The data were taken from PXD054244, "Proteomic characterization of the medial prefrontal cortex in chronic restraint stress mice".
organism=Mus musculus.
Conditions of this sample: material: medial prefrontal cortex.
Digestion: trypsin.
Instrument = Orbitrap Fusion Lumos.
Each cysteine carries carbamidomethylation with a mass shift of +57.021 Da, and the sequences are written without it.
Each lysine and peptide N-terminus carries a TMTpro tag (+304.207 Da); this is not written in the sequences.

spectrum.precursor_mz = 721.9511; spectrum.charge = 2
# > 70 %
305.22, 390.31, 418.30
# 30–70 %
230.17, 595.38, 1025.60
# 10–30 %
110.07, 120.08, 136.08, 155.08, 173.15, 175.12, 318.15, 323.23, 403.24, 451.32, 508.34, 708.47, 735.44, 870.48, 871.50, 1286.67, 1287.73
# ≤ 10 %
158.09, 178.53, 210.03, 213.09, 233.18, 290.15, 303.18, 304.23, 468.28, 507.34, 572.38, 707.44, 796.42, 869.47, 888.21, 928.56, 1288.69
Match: LPGYLSGK (prob. 99%)
PTMs: only the fixed ones
Molecular formula: C55[13C]14H113N11[15N]4O17
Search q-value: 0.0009
Organism: Mus musculus
Order taken from the database: none
Identified fragments: 136.08 immonium Y, 155.08 internal PG, 305.22 cleaved tag, 318.15 internal PGY, 390.31 a1, 418.30 b1, 451.32 y1, 508.34 y2, 572.38 b3, 595.38 y3, 707.44 a4, 708.47 y4, 735.44 b4, 928.56 y6, 1025.60 y7